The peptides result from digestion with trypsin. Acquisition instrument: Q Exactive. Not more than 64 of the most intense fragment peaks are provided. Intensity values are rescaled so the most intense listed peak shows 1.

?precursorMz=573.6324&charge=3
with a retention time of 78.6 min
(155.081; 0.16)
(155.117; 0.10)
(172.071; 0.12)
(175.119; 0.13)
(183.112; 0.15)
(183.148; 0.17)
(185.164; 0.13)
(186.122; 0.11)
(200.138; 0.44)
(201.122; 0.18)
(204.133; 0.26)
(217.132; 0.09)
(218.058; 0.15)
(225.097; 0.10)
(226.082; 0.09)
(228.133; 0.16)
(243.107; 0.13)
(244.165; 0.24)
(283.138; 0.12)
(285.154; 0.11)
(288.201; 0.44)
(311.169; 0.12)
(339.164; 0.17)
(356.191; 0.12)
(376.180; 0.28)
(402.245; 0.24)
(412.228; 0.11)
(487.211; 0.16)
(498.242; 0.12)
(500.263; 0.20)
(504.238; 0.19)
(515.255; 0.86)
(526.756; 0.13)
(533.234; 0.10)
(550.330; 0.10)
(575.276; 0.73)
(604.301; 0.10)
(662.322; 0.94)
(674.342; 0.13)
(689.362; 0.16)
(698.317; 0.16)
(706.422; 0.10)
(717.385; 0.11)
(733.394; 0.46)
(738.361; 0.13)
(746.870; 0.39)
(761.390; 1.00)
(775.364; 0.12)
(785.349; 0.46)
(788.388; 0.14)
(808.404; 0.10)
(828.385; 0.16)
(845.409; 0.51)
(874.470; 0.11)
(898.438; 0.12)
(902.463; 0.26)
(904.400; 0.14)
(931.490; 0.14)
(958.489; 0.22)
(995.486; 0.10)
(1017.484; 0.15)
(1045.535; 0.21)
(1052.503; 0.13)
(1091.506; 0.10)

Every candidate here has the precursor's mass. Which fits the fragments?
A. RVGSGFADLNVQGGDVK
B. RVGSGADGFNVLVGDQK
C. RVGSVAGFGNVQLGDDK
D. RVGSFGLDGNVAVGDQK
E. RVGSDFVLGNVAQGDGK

Final answer: E, RVGSDFVLGNVAQGDGK. b and y ions with a match: 0 for A, 0 for B, 1 for C, 0 for D and 14 for E.

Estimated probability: 0.99
What each peak is: b(7) = 761.390 | b(6) = 662.322 | b(5) = 515.255 | y(6) = 575.276 | y(9) = 845.409 | a(7) = 733.394 | y(4) = 376.180 | y(2) = 204.133 | y(10) = 958.489 | b(10) = 1045.535 | y(5) = 504.238 | y(9)-NH3 = 828.385 | y(5)-NH3 = 487.211 | b(9) = 931.490 | y(8) = 788.388 | y(7) = 674.342 | internal GN = 172.071 | internal VAQG = 356.191 | internal LGN = 285.154 | b(8) = 874.470 | y(2)-H2O = 186.122